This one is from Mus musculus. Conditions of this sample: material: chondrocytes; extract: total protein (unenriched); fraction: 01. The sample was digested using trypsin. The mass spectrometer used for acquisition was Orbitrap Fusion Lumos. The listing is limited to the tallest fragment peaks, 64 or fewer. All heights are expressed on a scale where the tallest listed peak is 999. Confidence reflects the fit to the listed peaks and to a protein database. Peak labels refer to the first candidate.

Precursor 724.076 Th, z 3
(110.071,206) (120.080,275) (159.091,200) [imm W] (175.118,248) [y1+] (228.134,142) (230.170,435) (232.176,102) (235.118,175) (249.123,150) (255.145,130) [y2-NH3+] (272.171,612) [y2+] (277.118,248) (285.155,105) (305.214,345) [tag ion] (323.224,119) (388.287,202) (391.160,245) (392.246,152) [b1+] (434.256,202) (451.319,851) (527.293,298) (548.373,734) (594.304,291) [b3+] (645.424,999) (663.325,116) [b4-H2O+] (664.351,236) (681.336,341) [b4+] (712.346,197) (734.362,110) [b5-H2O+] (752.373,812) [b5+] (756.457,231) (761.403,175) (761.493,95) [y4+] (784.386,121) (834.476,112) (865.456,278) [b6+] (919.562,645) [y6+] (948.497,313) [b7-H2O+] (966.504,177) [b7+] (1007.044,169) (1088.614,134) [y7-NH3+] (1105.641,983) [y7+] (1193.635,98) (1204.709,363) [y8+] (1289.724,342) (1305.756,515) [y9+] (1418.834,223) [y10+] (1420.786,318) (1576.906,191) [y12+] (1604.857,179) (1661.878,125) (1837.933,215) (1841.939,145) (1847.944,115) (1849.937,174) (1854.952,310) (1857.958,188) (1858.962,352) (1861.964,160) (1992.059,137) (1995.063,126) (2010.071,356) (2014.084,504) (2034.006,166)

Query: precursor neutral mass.
A neutral mass of 2169.206 Da follows from (m/z − 1.00728) × 3.

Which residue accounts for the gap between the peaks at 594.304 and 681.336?
Observed difference: 87.032. Matching residue: serine (S). Residue mass: 87.032.

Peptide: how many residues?
15 residues long.

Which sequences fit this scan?
(tmtpro)-SSDSALTVWGTGK(tmtpro)PR (firm, 99%)

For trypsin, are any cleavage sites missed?
None were missed.